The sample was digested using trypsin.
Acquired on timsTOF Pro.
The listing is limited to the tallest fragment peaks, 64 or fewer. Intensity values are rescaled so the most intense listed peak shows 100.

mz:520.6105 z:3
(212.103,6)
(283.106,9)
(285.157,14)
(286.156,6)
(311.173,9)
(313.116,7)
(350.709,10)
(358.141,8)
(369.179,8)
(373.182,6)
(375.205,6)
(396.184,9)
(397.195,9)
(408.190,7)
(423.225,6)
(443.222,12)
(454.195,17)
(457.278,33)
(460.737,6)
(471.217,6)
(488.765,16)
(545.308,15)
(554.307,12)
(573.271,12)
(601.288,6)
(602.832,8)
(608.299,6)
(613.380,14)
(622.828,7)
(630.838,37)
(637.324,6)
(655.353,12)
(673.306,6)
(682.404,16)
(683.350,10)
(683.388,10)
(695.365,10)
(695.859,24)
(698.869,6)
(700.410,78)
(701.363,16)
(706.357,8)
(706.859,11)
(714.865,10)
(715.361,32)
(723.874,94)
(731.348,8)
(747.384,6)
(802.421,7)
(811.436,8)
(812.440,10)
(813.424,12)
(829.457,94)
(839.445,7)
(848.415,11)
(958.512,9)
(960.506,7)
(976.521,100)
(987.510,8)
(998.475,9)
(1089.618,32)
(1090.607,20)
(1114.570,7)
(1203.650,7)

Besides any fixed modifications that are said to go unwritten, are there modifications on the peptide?
No reportable modification.

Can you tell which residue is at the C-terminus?
K (lysine).

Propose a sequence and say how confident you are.
LGEGNLFESRPNVK
Confidence: 99%

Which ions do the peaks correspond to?
  212.103 int. PN
  285.157 int. GNL
  311.173 int. PNV
  350.709 y6^2+
  373.182 int. ESR
  375.205 int. NLF
  454.195 b5-NH3
  457.278 y4
  471.217 b5
  488.765 y8^2+
  545.308 y9^2+
  613.380 y5
  630.838 y11^2+
  682.404 y6-H2O
  683.388 y6-NH3
  695.365 y12^2+
  700.410 y6
  714.865 y13-H2O^2+
  715.361 y13-NH3^2+
  723.874 y13^2+
  811.436 y7-H2O
  812.440 y7-NH3
  829.457 y7
  958.512 y8-H2O
  976.521 y8
  1089.618 y9
  1203.650 y10

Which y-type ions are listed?
y4, y5, y6, y7, y8, y9, y10, y11, y12 and y13.

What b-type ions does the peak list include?
b5.